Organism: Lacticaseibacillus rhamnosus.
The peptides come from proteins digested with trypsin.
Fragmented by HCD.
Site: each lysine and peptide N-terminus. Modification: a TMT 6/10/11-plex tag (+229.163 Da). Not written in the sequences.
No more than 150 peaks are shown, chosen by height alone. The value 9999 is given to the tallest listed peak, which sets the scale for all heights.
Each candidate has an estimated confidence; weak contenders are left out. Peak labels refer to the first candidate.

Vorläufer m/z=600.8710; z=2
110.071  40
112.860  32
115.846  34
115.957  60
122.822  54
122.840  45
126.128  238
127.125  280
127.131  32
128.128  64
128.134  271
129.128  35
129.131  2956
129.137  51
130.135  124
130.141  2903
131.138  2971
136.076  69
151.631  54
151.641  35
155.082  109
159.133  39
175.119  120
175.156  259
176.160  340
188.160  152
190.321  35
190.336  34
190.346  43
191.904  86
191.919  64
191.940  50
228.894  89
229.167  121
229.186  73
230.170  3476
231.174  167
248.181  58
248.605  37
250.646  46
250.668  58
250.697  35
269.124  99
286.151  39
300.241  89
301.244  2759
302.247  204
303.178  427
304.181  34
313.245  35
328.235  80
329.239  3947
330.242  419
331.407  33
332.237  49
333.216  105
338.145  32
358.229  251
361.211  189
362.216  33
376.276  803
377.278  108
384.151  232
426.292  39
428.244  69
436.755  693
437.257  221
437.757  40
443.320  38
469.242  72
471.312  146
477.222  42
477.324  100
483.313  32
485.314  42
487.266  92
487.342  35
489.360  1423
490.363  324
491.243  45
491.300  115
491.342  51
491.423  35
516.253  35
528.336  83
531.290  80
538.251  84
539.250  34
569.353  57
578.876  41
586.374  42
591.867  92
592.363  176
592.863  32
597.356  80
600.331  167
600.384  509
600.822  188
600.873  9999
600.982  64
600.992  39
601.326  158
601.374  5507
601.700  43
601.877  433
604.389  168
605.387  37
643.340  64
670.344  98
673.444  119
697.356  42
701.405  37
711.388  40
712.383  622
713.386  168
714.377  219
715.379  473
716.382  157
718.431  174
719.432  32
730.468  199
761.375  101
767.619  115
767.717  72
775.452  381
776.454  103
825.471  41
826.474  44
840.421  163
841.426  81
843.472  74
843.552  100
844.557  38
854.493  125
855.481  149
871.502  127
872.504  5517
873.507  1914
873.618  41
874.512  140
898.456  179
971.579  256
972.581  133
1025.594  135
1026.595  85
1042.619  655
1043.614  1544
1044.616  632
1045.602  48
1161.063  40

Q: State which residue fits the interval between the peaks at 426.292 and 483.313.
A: Gap of 57.021 observed, consistent with residue mass 57.021 for glycine (G).

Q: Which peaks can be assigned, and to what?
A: y1 +K (376.276), y2 +L (489.360), y3 +D (604.389), y4 +N (718.431), y5 +G (775.452), y6 +P (872.504), y6^2+ (436.755), b1 +V (329.239), b2 +P (426.292), b3 +G (483.313), b4 +N (597.356), b5 +D (712.383), b6 +L (825.471), y3-H2O (586.374), y4-NH3 (701.405), y6-H2O (854.493), y6-NH3 (855.481), y6-NH3^2+ (428.244), a1 (301.244), p-H2O^2+ (591.867), p-NH3^2+ (592.363), p^2+ (600.873), int PG (155.082), int PGN (269.124), int PGND (384.151), tag ion (230.170), tag reporter (126.128), tag reporter (127.125), tag reporter (127.131), tag reporter (128.128), tag reporter (128.134), tag reporter (129.128), tag reporter (129.131), tag reporter (129.137), tag reporter (130.135), tag reporter (130.141), tag reporter (131.138), tag ion 13C (231.174), a1 13C (302.247), b1 13C (330.242), y1 13C (377.278), y6^2+ 13C (437.257), y6^2+ 13C2 (437.757), y2 13C (490.363), p-NH3^2+ 13C (592.863), y3 13C (605.387), b5 13C (713.386), y4 13C (719.432), y5 13C (776.454), y6 13C (873.507), y6 13C2 (874.512)

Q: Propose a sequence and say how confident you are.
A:
#1 VPGNDLK, high, 99%